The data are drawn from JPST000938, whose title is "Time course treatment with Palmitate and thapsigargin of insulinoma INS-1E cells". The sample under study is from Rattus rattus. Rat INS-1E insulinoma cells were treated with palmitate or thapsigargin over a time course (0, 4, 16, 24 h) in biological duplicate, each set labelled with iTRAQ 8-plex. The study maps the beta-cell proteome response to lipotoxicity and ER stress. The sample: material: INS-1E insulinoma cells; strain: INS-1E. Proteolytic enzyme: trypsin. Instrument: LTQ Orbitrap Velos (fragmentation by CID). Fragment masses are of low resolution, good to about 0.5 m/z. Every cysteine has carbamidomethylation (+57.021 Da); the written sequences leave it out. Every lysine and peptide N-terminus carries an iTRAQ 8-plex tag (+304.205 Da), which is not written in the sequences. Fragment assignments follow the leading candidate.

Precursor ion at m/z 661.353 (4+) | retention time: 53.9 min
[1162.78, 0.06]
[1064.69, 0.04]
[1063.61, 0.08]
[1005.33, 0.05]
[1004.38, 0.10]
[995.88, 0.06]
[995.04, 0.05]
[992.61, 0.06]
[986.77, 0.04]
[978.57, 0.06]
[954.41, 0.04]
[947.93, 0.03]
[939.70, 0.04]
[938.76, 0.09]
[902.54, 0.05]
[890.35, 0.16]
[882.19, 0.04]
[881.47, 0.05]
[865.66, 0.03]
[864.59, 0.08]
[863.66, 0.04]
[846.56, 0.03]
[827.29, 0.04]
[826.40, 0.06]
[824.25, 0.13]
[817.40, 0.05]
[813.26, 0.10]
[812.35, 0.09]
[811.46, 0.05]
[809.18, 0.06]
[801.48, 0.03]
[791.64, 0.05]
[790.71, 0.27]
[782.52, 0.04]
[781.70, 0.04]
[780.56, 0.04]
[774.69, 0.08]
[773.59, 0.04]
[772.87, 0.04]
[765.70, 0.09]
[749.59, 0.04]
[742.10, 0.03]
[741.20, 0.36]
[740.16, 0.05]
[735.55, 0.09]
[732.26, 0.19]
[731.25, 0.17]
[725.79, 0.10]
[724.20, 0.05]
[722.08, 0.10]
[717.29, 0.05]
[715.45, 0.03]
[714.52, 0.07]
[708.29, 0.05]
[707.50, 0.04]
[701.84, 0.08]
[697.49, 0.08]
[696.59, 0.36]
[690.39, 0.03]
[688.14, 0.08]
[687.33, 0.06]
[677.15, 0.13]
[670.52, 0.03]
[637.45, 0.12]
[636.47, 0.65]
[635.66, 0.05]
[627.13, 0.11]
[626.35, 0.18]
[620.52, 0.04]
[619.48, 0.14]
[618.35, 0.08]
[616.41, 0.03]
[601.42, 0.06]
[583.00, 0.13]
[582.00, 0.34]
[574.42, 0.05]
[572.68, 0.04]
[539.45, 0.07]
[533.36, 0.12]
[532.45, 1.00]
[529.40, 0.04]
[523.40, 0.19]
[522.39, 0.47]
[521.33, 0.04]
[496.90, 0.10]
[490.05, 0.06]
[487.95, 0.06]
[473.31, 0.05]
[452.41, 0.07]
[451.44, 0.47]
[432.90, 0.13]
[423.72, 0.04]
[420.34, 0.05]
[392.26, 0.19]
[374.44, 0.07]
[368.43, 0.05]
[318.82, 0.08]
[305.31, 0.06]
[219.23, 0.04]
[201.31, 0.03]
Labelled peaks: {"392.26": "b1+", "451.44": "y1+", "452.41": "y1+ iso1", "496.90": "b6++", "522.39": "y2+", "523.40": "y2+ iso1", "532.45": "b7++", "582.00": "b8++", "618.35": "b3-H2O+ or y3-H2O+", "619.48": "y3-NH3+", "620.52": "y3-NH3+ iso1", "626.35": "y9++", "636.47": "y3+", "637.45": "y3+ iso1", "677.15": "y10++", "696.59": "b10++", "735.55": "b4+", "741.20": "y11++", "749.59": "y4+", "790.71": "y12++", "824.25": "b13-H2O++", "863.66": "y5+", "864.59": "b5+", "865.66": "b5+ iso1", "890.35": "y14++ or b14++", "938.76": "b15-H2O++", "978.57": "y6+", "992.61": "b6+", "1004.38": "y16++ or b16++", "1063.61": "b7+", "1064.69": "b7+ iso1", "1162.78": "b8+"}
Top candidate: SPM(+15.99)VEQAVQTSSVDNLNAK - 0.99
Chemical formula: C97[13C]14H188N30[15N]2O39S
Calculated mass: 2641.3843 Da
Share of listed intensity explained: 60%
Bonds covered: 14 of 18
Measured neutral mass: 2641.383 Da
Residues the ladder does not order: P2-V4, S11-V13